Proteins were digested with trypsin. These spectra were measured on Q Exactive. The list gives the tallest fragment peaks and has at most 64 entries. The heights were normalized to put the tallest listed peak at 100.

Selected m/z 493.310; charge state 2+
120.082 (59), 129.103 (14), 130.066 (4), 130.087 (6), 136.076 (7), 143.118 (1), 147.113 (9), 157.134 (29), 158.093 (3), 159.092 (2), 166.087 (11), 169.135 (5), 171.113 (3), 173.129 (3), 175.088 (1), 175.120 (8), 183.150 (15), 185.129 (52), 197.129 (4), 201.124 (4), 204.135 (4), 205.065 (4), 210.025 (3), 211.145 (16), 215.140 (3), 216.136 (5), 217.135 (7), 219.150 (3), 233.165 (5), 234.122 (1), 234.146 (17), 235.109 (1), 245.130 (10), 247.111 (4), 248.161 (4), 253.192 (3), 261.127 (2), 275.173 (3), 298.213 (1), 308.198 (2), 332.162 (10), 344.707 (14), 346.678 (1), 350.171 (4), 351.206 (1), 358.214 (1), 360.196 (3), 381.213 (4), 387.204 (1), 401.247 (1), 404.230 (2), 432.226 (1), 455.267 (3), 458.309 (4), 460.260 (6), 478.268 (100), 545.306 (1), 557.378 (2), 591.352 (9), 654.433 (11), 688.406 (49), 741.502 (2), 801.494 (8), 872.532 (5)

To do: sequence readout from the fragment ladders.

The precursor at m/z 493.310, charge 2+, has a neutral mass of 984.605 Da.

Series: y; read from: C-terminus; start: water plus a proton (19.018):
y1 147.113: +128.095 = K
y2 234.146: +87.033 = S
y3 381.213: +147.067 = F
y4 478.268: +97.055 = P
y5 591.352: +113.084 = L/I
y6 688.406: +97.054 = P
y7 801.494: +113.088 = L/I
y8 872.532: +71.038 = A
Final y -> MH+: 113.08 = L/I

The b-ion series, read from the N-terminus, with a start of 1.007 (one proton):
b2 185.129: +184.122 = a gap that fits A + L/I (order open)
b3 298.213: +113.084 = L/I

The peptide assignment is LALPLPFSK, for which the calculated mass is 984.601 Da. The mass differences alone cannot distinguish L from I.

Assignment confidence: 0.99
What each peak is: 478.27 (y4), 120.08 (immonium F), 185.13 (b2), 688.41 (y6), 157.13 (a2), 234.15 (y2), 211.15 (LP internal), 183.15 (LP-28 internal), 129.10 (y1-18), 344.71 (y6^2), 332.16 (PFS internal), 245.13 (PF internal), 147.11 (y1), 591.35 (y5), 801.49 (y7), 217.14 (PF-28 internal), 460.26 (y4-18), 130.09 (y1-17), 216.14 (y2-18), 872.53 (y8), 381.21 (y3), 455.27 (PLPF internal), 308.20 (PLP internal), 401.25 (y7^2), 358.21 (LPF internal), 235.11 (FS internal), 298.21 (b3)